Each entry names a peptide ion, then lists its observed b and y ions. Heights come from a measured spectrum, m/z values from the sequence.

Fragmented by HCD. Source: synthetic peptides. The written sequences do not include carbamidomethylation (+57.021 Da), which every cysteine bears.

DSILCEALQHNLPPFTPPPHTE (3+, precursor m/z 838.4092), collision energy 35
#1 148.060|48.2 [y1]
#2 203.066|7.1 [b2]
#3 249.108|15.8 [y2]
#4 316.150|15.9 [b3]
#5 386.167|8.3 [y3]
#6 429.234|11.3 [b4]
#7 483.220|15.8 [y4]
#8 560.277|60.3 [y10^2+]
#9 580.273|46.5 [y5]
#10 584.277|9.1 [b10^2+]
#11 677.325|100.0 [y6]
#12 742.370|9.7 [y13^2+]
#13 778.373|16.4 [y7]
#14 789.345|12.2 [b7]
#15 1022.494|18.3 [y9]
#16 1119.547|32.2 [y10]
#17 1281.589|15.0 [b11]
#18 1394.673|10.6 [b12]

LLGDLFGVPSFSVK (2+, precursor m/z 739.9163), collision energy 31
#1 147.113|6.9 [y1]
#2 227.175|38.5 [b2]
#3 246.181|2.3 [y2]
#4 284.197|8.3 [b3]
#5 333.213|6.6 [y3]
#6 399.224|44.8 [b4]
#7 480.282|3.8 [y4]
#8 512.308|7.5 [b5]
#9 567.314|1.7 [y5]
#10 659.376|5.4 [b6]
#11 664.366|100.0 [y6]
#12 716.398|2.5 [b7]
#13 763.435|10.7 [y7]
#14 815.466|4.1 [b8]
#15 820.456|68.0 [y8]
#16 967.525|60.8 [y9]
#17 1080.609|14.8 [y10]
#18 1195.636|6.1 [y11]
#19 1252.657|35.3 [y12]

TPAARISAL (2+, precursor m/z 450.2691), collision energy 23
#1 132.102|34.7 [y1]
#2 199.108|13.0 [b2]
#3 203.139|5.2 [y2]
#4 270.145|4.8 [b3]
#5 290.171|1.2 [y3]
#6 341.182|5.4 [b4]
#7 349.203|4.2 [b7^2+]
#8 351.219|2.3 [y7^2+]
#9 384.722|47.1 [b8^2+]
#10 399.745|100.0 [y8^2+]
#11 403.255|1.2 [y4]
#12 497.283|1.8 [b5]
#13 559.356|4.3 [y5]
#14 610.367|2.7 [b6]
#15 630.393|12.3 [y6]
#16 697.399|7.0 [b7]
#17 701.430|44.5 [y7]
#18 768.436|56.7 [b8]
#19 798.483|11.5 [y8]

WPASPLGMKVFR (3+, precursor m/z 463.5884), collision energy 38
#1 175.119|26.9 [y1]
#2 275.179|3.1 [y4^2+]
#3 284.139|1.0 [b2]
#4 322.187|14.8 [y2]
#5 340.699|0.8 [y5^2+]
#6 369.210|10.9 [y6^2+]
#7 421.256|26.8 [y3]
#8 425.752|16.7 [y7^2+]
#9 442.208|1.6 [b4]
#10 474.278|60.0 [y8^2+]
#11 517.794|23.1 [y9^2+]
#12 549.351|29.5 [y4]
#13 553.313|4.3 [y10^2+]
#14 601.839|3.3 [y11^2+]
#15 680.391|15.8 [y5]
#16 737.413|100.0 [y6]
#17 850.497|44.7 [y7]
#18 947.549|65.9 [y8]
#19 1034.582|24.0 [y9]
#20 1105.619|16.9 [y10]

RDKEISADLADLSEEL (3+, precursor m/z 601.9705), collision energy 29
#1 132.102|38.2 [y1]
#2 261.145|8.8 [y2]
#3 272.135|1.5 [b2]
#4 400.717|1.3 [b7^2+]
#5 458.230|11.2 [b8^2+]
#6 514.772|8.7 [b9^2+]
#7 529.273|3.6 [b4]
#8 550.291|10.0 [b10^2+]
#9 590.303|2.0 [y5]
#10 607.804|100.0 [b11^2+]
#11 664.346|14.2 [b12^2+]
#12 707.862|12.9 [b13^2+]
#13 729.389|3.3 [b6]
#14 772.384|12.4 [b14^2+]
#15 800.426|2.5 [b7]
#16 836.905|10.3 [b15^2+]
#17 915.453|8.9 [b8]
#18 1028.537|3.9 [b9]
#19 1099.574|4.9 [b10]
#20 1214.601|10.1 [b11]
#21 1327.685|2.4 [b12]

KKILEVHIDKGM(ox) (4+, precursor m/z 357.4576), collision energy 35
#1 129.102|91.3 [b2^2+]
#2 166.053|14.8 [y1]
#3 223.075|19.7 [y2]
#4 242.186|5.8 [b4^2+]
#5 257.197|7.3 [b2]
#6 290.144|5.3 [y5^2+]
#7 351.170|23.1 [y3]
#8 358.673|100.0 [y6^2+]
#9 359.554|1.6 [b9^3+]
#10 370.281|5.0 [b3]
#11 408.208|23.1 [y7^2+]
#12 421.259|1.5 [b11^3+]
#13 424.771|2.5 [b7^2+]
#14 433.576|4.0 [y11^3+]
#15 466.197|79.2 [y4]
#16 472.729|17.6 [y8^2+]
#17 529.271|15.5 [y9^2+]
#18 538.827|1.6 [b9^2+]
#19 579.281|42.5 [y5]
#20 585.813|2.5 [y10^2+]
#21 612.408|1.8 [b5]
#22 711.476|1.8 [b6]
#23 716.340|12.4 [y6]
#24 815.408|1.9 [y7]

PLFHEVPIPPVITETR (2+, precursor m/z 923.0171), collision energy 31
#1 175.119|1.8 [y1]
#2 211.144|6.2 [b2]
#3 276.167|2.0 [y2]
#4 358.213|4.0 [b3]
#5 495.271|9.0 [b4]
#6 506.257|1.8 [y4]
#7 624.314|34.5 [b5]
#8 723.382|37.2 [b6]
#9 744.414|4.8 [y13^2+]
#10 815.462|2.0 [y7]
#11 817.949|1.6 [y14^2+]
#12 820.435|1.3 [b7]
#13 912.515|23.7 [y8]
#14 933.519|6.4 [b8]
#15 1025.599|2.2 [y9]
#16 1122.652|100.0 [y10]
#17 1221.720|21.0 [y11]
#18 1350.763|11.7 [y12]

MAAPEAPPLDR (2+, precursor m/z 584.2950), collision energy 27
#1 175.119|3.0 [y1]
#2 203.085|15.2 [b2]
#3 274.122|15.2 [b3]
#4 290.146|0.5 [y2]
#5 299.171|2.5 [y5^2+]
#6 334.690|0.3 [y6^2+]
#7 371.175|0.6 [b4]
#8 399.211|0.3 [y7^2+]
#9 447.738|100.0 [y8^2+]
#10 483.256|20.3 [y9^2+]
#11 500.217|1.2 [b5]
#12 500.283|1.9 [y4]
#13 571.254|4.0 [b6]
#14 597.336|31.9 [y5]
#15 668.373|15.3 [y6]
#16 797.415|7.8 [y7]
#17 894.468|35.8 [y8]
#18 965.505|5.5 [y9]
#19 1036.542|2.3 [y10]

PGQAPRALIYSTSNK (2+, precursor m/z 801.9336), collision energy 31
#1 147.113|40.4 [y1]
#2 155.081|5.7 [b2]
#3 261.156|78.6 [y2]
#4 283.140|38.8 [b3]
#5 348.188|63.3 [y3]
#6 354.177|36.9 [b4]
#7 396.230|7.0 [b8^2+]
#8 449.235|38.5 [y4]
#9 452.772|12.5 [b9^2+]
#10 534.303|17.1 [b10^2+]
#11 536.267|52.5 [y5]
#12 577.819|18.4 [b11^2+]
#13 607.331|6.2 [b6]
#14 625.349|8.2 [y11^2+]
#15 660.867|7.0 [y12^2+]
#16 671.859|9.6 [b13^2+]
#17 678.368|8.1 [b7]
#18 699.331|43.0 [y6]
#19 724.896|11.8 [y13^2+]
#20 728.881|22.1 [b14^2+]
#21 753.407|21.9 [y14^2+]
#22 791.452|33.0 [b8]
#23 812.415|12.0 [y7]
#24 904.536|100.0 [b9]
#25 996.536|5.8 [y9]
#26 1067.600|82.7 [b10]
#27 1154.632|42.4 [b11]
#28 1249.690|20.0 [y11]
#29 1255.679|35.0 [b12]
#30 1320.727|8.6 [y12]
#31 1342.711|37.8 [b13]
#32 1456.754|30.6 [b14]

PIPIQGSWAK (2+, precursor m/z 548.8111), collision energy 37
#1 147.113|13.4 [y1]
#2 211.144|52.5 [b2]
#3 218.150|13.6 [y2]
#4 308.197|1.0 [b3]
#5 404.229|16.2 [y3]
#6 443.743|27.5 [y8^2+]
#7 491.261|12.0 [y4]
#8 500.285|1.2 [y9^2+]
#9 548.283|39.6 [y5]
#10 676.341|53.3 [y6]
#11 789.425|33.6 [y7]
#12 886.478|100.0 [y8]

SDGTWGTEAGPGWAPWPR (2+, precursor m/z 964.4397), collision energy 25
#1 175.119|4.7 [y1]
#2 203.066|2.4 [b2]
#3 260.088|2.5 [b3]
#4 272.172|38.4 [y2]
#5 361.135|16.3 [b4]
#6 458.251|4.6 [y3]
#7 547.215|9.1 [b5]
#8 555.304|89.7 [y4]
#9 604.236|4.3 [b6]
#10 626.341|72.8 [y5]
#11 691.336|1.7 [y13^2+]
#12 705.284|4.2 [b7]
#13 784.376|20.3 [y14^2+]
#14 812.420|8.8 [y6]
#15 834.326|7.2 [b8]
#16 834.900|2.3 [y15^2+]
#17 863.410|3.1 [y16^2+]
#18 869.442|4.6 [y7]
#19 905.364|11.9 [b9]
#20 962.385|7.0 [b10]
#21 966.494|67.8 [y8]
#22 1023.516|100.0 [y9]
#23 1094.553|66.2 [y10]
#24 1116.459|1.9 [b12]
#25 1223.596|35.3 [y11]
#26 1302.539|9.8 [b13]
#27 1324.643|24.8 [y12]
#28 1373.576|11.0 [b14]
#29 1381.665|69.4 [y13]
#30 1470.628|0.9 [b15]
#31 1567.744|12.4 [y14]
#32 1656.708|3.4 [b16]

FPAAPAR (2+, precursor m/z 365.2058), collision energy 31
#1 175.119|26.1 [y1]
#2 245.128|9.0 [b2]
#3 246.156|1.7 [y2]
#4 291.672|90.8 [y6^2+]
#5 343.209|26.5 [y3]
#6 414.246|46.2 [y4]
#7 485.283|100.0 [y5]
#8 582.336|34.1 [y6]

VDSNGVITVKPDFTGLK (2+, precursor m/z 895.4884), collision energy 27
#1 147.113|12.8 [y1]
#2 215.103|5.1 [b2]
#3 260.197|6.2 [y2]
#4 317.218|9.1 [y3]
#5 418.266|9.7 [y4]
#6 473.199|28.6 [b5]
#7 565.334|20.8 [y5]
#8 572.267|30.4 [b6]
#9 609.858|22.5 [y11^2+]
#10 659.392|7.3 [y12^2+]
#11 680.361|2.3 [y6]
#12 685.352|14.1 [b7]
#13 687.903|17.1 [y13^2+]
#14 744.925|13.0 [y14^2+]
#15 765.894|3.0 [b15^2+]
#16 777.414|77.8 [y7]
#17 786.399|6.5 [b8]
#18 788.441|68.2 [y15^2+]
#19 845.954|15.2 [y16^2+]
#20 885.468|7.0 [b9]
#21 905.509|65.5 [y8]
#22 1004.578|29.6 [y9]
#23 1013.563|3.1 [b10]
#24 1105.625|80.4 [y10]
#25 1218.709|100.0 [y11]
#26 1225.642|9.0 [b12]
#27 1317.778|6.8 [y12]
#28 1374.799|8.3 [y13]
#29 1643.864|3.9 [b16]

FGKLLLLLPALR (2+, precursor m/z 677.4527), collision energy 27
#1 175.119|12.0 [y1]
#2 333.192|28.1 [b3]
#3 446.276|67.1 [b4]
#4 456.293|64.9 [y4]
#5 559.360|54.4 [b5]
#6 569.377|60.5 [y5]
#7 575.408|21.3 [y10^2+]
#8 603.918|5.8 [y11^2+]
#9 672.444|51.4 [b6]
#10 682.461|89.5 [y6]
#11 785.528|30.0 [b7]
#12 795.545|100.0 [y7]
#13 898.612|34.1 [b8]
#14 908.629|85.7 [y8]
#15 1021.713|56.0 [y9]